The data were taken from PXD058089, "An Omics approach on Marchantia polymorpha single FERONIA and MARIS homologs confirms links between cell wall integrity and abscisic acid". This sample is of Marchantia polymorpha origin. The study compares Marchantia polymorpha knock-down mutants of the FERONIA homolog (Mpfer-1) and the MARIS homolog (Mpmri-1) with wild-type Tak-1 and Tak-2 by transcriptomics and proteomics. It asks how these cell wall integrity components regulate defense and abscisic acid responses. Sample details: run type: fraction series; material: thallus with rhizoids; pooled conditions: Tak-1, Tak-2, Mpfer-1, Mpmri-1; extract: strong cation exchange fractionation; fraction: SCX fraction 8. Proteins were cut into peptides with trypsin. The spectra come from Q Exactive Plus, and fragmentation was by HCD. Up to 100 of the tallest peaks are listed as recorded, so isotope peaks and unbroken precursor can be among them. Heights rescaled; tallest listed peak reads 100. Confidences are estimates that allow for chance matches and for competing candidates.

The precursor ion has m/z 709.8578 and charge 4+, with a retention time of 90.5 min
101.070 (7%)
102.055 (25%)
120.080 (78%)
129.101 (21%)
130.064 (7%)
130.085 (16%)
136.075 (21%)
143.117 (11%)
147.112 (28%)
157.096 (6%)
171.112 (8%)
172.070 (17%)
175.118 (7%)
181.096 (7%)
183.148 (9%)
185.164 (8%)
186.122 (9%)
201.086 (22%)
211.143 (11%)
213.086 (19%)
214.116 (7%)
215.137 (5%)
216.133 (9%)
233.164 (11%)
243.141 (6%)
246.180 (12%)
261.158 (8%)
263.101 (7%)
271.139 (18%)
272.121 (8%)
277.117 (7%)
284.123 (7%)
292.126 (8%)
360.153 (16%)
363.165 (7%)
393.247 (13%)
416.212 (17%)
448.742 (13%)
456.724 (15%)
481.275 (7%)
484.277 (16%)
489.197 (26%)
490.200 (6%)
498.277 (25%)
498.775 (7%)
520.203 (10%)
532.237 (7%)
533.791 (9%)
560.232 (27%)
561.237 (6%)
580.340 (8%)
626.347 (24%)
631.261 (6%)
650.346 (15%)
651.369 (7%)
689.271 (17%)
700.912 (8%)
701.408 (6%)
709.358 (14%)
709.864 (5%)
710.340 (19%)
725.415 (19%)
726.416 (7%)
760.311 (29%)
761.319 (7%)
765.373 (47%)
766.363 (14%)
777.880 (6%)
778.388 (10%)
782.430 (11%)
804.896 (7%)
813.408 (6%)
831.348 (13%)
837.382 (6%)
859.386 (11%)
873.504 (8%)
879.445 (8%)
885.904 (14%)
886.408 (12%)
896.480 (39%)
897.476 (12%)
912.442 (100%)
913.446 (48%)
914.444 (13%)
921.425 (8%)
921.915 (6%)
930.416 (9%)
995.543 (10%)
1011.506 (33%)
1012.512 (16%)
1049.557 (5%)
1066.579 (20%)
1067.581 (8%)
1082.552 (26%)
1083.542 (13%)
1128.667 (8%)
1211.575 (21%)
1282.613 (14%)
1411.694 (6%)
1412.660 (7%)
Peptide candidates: {"SKEAPLVGNVAPDFEAEAVFDQEFVK": 0.99}
Chemical formula: C129H194N30O42; Calculated mass: 2835.3967 Da; Backbone bonds with an ion: 19 of 25
Interpreted peaks:
101.070,Q immonium
102.055,E immonium
120.080,F immonium
129.101,y1-H2O
130.085,y1-NH3
143.117,internal-VA-CO
147.112,y1
157.096,internal-VG
171.112,internal-VA
172.070,internal-GN
183.148,internal-PL-CO
186.122,internal-NV-CO
201.086,internal-EA
211.143,internal-PL
213.086,internal-PD
214.116,internal-NV
216.133,b2
246.180,y2
263.101,internal-DF
271.139,internal-VGN
272.121,internal-AEA
277.117,internal-FE
284.123,internal-APD
360.153,internal-PDF
393.247,y3
416.212,b4
448.742,b9^2+
456.724,y7^2+
481.275,internal-PLVGN
489.197,internal-PDFE
490.200,internal-PDFE isotope
498.277,b10^2+
498.775,b10^2+ isotope
520.203,internal-FDQE
533.791,b11^2+
560.232,internal-PDFEA
561.237,internal-PDFEA isotope
580.340,internal-PLVGNV
626.347,b6
650.346,y5
689.271,internal-PDFEAE
725.415,b7
726.416,b7 isotope
765.373,y6
777.880,b15^2+
778.388,b15^2+ isotope
782.430,b8
804.896,b16-NH3^2+
813.408,b16^2+
837.382,y14^2+
879.445,b9-NH3
885.904,y15^2+
886.408,y15^2+ isotope
896.480,b9
897.476,b9 isotope
912.442,y7
913.446,y7 isotope
914.444,y7 2nd isotope
921.425,y16^2+
995.543,b10
1011.506,y8
1012.512,y8 isotope
1049.557,b11-NH3
1066.579,b11
1067.581,b11 isotope
1082.552,y9
1211.575,y10
1282.613,y11